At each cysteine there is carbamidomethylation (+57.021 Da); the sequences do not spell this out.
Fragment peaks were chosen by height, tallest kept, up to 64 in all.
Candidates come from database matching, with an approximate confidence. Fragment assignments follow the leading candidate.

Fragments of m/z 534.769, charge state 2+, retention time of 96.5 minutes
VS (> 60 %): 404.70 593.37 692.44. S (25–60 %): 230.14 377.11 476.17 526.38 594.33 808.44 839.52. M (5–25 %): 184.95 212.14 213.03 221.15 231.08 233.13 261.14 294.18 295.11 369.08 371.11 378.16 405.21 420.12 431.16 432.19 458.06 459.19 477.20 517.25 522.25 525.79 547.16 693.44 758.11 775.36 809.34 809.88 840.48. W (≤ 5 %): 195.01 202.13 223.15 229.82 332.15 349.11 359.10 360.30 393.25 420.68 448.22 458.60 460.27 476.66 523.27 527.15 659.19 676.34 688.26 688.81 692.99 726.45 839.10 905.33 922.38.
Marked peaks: 593.37 y5; 692.44 y6; 839.52 y7; 377.11 b3; 230.14 b2; 476.17 b4; 594.33 y5 isotope; 840.48 y7 isotope; 459.19 b4-17; 525.79 precursor-18^2; 294.18 y2; 522.25 y4; 378.16 b3 isotope; 212.14 b2-18; 775.36 b7; 359.10 b3-18; 393.25 y3; 905.33 b8-17; 922.38 b8; 349.11 a3; 448.22 a4; 659.19 b6-17; 202.13 a2; 676.34 b6; 523.27 y4 isotope; 460.27 b4-17 isotope
Candidates, best first:
1) DNFVAEVFK | almost certain, 99%
Molecular formula: C50H73N11O15; Calculated mass: 1067.5288 Da; Intensity explained: 60%; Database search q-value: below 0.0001; Source protein: Valine--tRNA ligase, mitochondrial (AB1Y20_001147, A0AB34KA75); Position in protein: 476-484; Organism: Prymnesium parvum; Precursor neutral mass: 1067.523 Da; Order taken from the database: D1-N2

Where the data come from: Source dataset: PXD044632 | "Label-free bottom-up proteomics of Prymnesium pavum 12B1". Species of origin: Prymnesium parvum. Sample conditions: strain: 12B1; material: lyophilized cell pellet; extract: tryptic peptides (urea/SDS lysate). The protease here was trypsin. These are CID spectra acquired on Orbitrap Fusion. Fragment tolerance: 0.5 m/z.